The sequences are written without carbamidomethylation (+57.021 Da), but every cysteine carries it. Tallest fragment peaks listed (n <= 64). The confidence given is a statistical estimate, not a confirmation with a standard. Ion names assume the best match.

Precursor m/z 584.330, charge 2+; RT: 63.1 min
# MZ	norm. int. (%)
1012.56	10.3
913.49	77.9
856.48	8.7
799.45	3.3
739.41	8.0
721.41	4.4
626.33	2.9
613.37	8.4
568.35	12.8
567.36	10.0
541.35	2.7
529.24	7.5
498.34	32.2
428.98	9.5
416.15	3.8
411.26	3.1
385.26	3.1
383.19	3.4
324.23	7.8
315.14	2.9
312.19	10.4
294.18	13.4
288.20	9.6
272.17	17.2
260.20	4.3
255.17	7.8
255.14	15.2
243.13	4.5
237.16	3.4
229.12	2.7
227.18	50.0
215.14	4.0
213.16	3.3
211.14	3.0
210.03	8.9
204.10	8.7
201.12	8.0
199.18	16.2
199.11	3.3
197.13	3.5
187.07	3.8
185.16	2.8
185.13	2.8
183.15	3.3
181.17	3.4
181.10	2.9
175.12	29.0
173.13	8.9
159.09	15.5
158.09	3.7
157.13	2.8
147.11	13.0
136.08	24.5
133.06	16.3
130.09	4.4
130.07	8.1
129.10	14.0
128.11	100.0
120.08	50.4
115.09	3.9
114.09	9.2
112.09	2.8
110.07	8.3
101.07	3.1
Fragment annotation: 175.12 (y(1) +R) | 272.17 (y(2) +P) | 385.26 (y(3) +L) | 498.34 (y(4) +L) | 613.37 (y(5) +D) | 799.45 (y(6) +W) | 856.48 (y(7) +G) | 913.49 (y(8) +G) | 1012.56 (y(9) +V) | 255.17 (b(2) +[+42.0106]-IV) | 312.19 (b(3) +G) | 158.09 (y(1)-NH3) | 255.14 (y(2)-NH3) | 237.16 (b(2)-H2O) | 294.18 (b(3)-H2O) | 128.11 (a(1)) | 227.18 (a(2)) | 183.15 (int. LP-CO) | 201.12 (int. DL-CO) | 211.14 (int. LP) | 229.12 (int. DL) | 324.23 (int. LLP) | 112.09 (Imm-R-NH3) | 159.09 (Imm-W)
Sequences that fit:
  [+42.0106]-IVGGWDLLPR - high, 99%
Bonds covered: 9 of 9 | Protein: L-amino-acid oxidase (IL4I1, Q96RQ9) | Organism: Homo sapiens

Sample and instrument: Biological source: Homo sapiens. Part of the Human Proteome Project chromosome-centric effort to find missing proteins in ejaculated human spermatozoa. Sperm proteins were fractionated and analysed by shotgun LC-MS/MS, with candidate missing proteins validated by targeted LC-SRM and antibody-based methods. The sample: material: ejaculated spermatozoa. Protease used: trypsin. Frag. method: HCD.